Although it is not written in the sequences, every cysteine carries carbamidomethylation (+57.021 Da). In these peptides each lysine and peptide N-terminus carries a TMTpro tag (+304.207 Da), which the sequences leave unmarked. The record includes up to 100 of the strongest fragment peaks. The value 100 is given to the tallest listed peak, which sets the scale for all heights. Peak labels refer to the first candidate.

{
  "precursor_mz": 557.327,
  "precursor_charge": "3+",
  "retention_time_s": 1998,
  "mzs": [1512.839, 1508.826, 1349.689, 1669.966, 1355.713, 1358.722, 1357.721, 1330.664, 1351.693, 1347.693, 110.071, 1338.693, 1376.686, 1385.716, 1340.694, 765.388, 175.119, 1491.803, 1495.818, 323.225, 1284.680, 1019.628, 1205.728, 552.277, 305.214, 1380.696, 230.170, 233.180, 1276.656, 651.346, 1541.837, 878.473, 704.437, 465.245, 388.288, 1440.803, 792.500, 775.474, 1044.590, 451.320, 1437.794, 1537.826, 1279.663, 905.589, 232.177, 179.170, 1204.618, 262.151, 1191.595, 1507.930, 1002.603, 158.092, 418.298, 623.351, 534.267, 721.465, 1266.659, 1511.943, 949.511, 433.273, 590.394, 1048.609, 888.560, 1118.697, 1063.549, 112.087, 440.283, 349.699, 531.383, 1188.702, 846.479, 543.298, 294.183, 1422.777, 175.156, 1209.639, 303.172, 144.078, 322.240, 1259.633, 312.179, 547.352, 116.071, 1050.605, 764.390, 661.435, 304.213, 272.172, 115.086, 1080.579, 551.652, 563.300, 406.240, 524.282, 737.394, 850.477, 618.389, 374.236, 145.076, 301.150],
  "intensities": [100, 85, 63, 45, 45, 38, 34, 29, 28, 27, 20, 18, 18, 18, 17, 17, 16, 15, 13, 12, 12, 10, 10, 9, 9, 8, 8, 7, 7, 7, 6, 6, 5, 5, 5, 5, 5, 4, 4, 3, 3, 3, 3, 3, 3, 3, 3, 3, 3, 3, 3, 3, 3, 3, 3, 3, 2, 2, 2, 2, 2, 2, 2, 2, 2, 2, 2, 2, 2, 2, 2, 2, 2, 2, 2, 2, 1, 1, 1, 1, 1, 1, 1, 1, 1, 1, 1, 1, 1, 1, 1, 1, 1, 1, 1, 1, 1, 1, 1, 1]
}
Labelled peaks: 175.119 -> y1, 304.213 -> y2++, 721.465 -> y3, 792.500 -> y4, 905.589 -> y5, 1019.628 -> y6, 1118.697 -> y7, 1205.728 -> y8, 465.245 -> b1, 552.277 -> b2, 651.346 -> b3, 765.388 -> b4, 878.473 -> b5, 949.511 -> b6, 1063.549 -> b7, 158.092 -> y1-NH3, 590.394 -> y2-NH3, 704.437 -> y3-NH3, 775.474 -> y4-NH3, 888.560 -> y5-NH3, 1002.603 -> y6-NH3, 1188.702 -> y8-NH3, 534.267 -> b2-H2O, 524.282 -> a2, 623.351 -> a3, 737.394 -> a4, 850.477 -> a5, 551.652 -> precursor-NH3+++, 1669.966 -> precursor, 112.087 -> imm. R-NH3, 305.214 -> intact tag
Candidates:
- CSVNLANKR 90%
Formula: C58[13C]14H126N18[15N]4O20S
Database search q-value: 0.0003
Organism: Rattus norvegicus
Observed mass: 1668.959 Da
Order not fixed by the main ion series: none

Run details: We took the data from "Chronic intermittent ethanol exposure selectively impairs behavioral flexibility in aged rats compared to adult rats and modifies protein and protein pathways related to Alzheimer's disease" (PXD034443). The sample is from Rattus norvegicus. Sample details: material: hippocampus; time: aged (70 weeks old at start); tmt mix: ethanol gavage and water gavage rats; fraction: 13. Peptides were generated by digestion with trypsin. Acquisition instrument: Q Exactive HF.